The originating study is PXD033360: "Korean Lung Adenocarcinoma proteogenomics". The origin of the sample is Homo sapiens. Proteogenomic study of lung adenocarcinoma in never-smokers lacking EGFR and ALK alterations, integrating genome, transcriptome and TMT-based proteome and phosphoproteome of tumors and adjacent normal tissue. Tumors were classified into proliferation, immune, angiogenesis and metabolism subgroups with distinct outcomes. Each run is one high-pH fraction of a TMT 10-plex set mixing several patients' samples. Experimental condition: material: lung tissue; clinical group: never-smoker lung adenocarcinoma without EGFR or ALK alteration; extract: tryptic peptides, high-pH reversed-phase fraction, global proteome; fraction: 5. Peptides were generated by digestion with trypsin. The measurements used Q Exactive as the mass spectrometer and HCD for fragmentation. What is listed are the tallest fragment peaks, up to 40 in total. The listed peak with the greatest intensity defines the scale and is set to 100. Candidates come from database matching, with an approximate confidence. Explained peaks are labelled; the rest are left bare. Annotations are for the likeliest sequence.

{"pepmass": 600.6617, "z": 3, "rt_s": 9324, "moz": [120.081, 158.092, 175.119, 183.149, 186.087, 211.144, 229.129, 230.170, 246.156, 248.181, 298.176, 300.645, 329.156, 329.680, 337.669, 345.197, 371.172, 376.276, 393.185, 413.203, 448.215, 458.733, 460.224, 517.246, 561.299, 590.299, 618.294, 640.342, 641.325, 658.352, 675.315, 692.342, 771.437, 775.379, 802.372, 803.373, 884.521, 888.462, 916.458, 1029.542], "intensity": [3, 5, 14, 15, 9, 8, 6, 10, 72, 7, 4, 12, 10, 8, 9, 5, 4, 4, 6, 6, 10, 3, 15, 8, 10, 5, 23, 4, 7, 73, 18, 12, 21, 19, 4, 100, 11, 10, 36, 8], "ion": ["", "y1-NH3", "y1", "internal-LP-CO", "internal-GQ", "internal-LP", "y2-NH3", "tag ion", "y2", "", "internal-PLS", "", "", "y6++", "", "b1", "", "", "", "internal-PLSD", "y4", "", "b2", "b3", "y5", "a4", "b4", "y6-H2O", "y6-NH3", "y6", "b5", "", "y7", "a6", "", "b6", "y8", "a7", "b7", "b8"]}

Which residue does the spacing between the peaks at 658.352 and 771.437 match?
They sit 113.085 apart, and that matches leucine or isoleucine (L/I) (residue mass 113.084).

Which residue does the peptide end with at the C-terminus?
Arginine, written R.

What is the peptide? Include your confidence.
[TMT6plex]-DDGTGQLLLPLSDAR (firm)

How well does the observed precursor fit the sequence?
The calculated m/z equals 600.6615; accordingly, the error equals +0.3 ppm.

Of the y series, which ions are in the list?
y1, y2, y4, y5, y6, y7 and y8.

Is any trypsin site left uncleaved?
Zero.